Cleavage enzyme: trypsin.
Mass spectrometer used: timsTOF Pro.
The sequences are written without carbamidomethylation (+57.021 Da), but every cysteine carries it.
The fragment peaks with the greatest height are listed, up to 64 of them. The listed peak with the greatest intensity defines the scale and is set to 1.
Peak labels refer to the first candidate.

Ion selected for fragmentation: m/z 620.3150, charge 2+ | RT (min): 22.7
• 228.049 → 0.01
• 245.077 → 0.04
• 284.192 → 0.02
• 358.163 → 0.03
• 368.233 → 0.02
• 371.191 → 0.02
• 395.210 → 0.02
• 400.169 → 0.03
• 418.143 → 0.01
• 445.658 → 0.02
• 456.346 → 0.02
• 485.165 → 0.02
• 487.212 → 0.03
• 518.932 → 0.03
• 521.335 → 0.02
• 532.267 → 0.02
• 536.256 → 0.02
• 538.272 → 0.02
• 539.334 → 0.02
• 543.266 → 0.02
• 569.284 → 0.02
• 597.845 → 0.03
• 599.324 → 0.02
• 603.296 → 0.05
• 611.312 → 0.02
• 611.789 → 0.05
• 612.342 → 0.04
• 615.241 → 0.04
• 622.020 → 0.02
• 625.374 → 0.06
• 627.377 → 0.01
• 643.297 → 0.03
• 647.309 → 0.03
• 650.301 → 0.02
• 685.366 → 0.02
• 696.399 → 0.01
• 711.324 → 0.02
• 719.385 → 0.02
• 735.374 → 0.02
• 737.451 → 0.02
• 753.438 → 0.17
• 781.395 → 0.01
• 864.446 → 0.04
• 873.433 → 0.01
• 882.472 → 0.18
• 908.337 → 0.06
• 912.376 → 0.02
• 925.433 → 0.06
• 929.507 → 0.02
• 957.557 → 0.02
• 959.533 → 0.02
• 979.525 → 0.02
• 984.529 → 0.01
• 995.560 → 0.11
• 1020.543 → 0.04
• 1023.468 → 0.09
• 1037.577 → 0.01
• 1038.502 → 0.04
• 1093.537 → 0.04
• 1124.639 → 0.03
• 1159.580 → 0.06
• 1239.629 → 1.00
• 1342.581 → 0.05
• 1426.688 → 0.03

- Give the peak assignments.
  625.374	y5+
753.438	y6+ +Q
882.472	y7+ +E
995.560	y8+ +L
245.077	b2+ +DE
358.163	b3+ +L
487.212	b4+ +E
1093.537	b9+
395.210	y3-H2O+
864.446	y7-H2O+
711.324	b6-NH3+
538.272	b9-H2O++
611.312	precursor-H2O++
611.789	precursor-NH3++
1239.629	precursor+

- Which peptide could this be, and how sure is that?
  - DELEQLVEHK [99%]